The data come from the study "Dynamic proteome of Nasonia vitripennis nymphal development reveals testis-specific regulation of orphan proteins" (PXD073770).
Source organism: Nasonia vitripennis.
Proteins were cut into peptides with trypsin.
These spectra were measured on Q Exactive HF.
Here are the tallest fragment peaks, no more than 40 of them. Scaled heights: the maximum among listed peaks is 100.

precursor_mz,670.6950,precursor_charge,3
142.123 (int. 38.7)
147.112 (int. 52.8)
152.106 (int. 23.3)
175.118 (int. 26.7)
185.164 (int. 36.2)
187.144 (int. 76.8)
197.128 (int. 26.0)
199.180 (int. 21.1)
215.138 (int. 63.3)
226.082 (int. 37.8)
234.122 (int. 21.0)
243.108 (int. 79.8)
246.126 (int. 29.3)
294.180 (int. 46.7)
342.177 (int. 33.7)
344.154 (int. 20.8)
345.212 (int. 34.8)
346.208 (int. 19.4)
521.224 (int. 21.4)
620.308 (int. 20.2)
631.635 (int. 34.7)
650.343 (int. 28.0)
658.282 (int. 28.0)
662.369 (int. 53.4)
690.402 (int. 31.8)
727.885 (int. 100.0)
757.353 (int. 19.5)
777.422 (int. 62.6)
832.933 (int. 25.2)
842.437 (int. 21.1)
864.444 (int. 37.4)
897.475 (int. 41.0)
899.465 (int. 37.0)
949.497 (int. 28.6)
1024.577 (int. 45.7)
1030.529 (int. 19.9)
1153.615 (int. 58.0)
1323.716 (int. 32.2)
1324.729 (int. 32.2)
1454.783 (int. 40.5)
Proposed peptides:
  LTNQVMGIEFVKDQIFK (prob. 99%)
Elemental formula: C92H148N22O26S
Calculated monoisotopic mass: 2009.0656 Da
Cleavages seen: 9 of 16
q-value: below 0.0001
Order not shown by the fragments: L1-T2, N3-Q4, G7-I8, F10-K12, D13-I15
Peaks accounted for: y1 147.112, a2 187.144, b2-18 197.128, b2 215.138, internal NQ 243.108, y2 294.180, internal NQV 342.177, internal TNQ 344.154, y5 650.343, y11^2 662.369, y12^2 727.885, y13^2 777.422, y14-17^2 832.933, y8 1024.577, y9 1153.615, y11 1323.716, y11 isotope 1324.729, y12 1454.783